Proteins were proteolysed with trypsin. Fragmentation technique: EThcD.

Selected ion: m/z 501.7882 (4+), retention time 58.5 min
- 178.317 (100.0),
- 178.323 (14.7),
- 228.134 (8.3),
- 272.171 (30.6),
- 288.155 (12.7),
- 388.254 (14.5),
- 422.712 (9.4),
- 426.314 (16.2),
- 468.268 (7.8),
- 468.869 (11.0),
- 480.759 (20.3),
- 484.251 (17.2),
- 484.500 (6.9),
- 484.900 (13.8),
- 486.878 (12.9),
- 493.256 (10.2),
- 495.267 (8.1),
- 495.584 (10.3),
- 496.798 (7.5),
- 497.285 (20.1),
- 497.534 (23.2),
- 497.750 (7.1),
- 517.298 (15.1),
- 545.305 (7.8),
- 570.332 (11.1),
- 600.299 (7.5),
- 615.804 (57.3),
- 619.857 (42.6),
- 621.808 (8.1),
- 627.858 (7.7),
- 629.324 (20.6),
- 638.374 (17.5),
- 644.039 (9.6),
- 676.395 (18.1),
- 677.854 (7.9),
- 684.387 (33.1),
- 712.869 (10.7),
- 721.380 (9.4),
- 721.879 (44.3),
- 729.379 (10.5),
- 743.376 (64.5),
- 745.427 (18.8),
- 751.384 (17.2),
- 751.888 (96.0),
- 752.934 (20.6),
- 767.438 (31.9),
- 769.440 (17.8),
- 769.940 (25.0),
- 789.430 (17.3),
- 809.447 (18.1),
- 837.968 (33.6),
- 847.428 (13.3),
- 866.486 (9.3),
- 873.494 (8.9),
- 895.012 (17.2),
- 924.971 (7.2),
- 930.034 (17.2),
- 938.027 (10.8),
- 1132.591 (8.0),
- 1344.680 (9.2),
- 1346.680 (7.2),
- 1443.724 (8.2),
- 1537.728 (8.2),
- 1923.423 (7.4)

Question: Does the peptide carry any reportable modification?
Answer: None.

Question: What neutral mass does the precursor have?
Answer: Computed: 2003.124 Da. Method: (m/z − 1.00728) × 4.

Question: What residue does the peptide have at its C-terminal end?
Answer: K (lysine).

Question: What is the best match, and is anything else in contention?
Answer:
* ELKEHLKPFVELGHLSK [99%]

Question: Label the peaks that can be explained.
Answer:
  627.858 y11^2
  752.934 y13^2
  545.305 y14^3
  468.268 z4
  638.374 z6
  866.486 z8
  676.395 z12^2
  809.447 z14^2
  873.494 z15^2
  930.034 z16^2
  388.254 c3
  517.298 c4
  767.438 c6
  496.798 c8^2
  570.332 c9^2
  684.387 c11^2
  769.440 c13^2
  837.968 c14^2
  938.027 c16^2
  497.285 precursor-18^4
  497.534 precursor-17^4
  769.940 c13^2 iso1

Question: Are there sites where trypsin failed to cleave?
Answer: 1 found, after K3.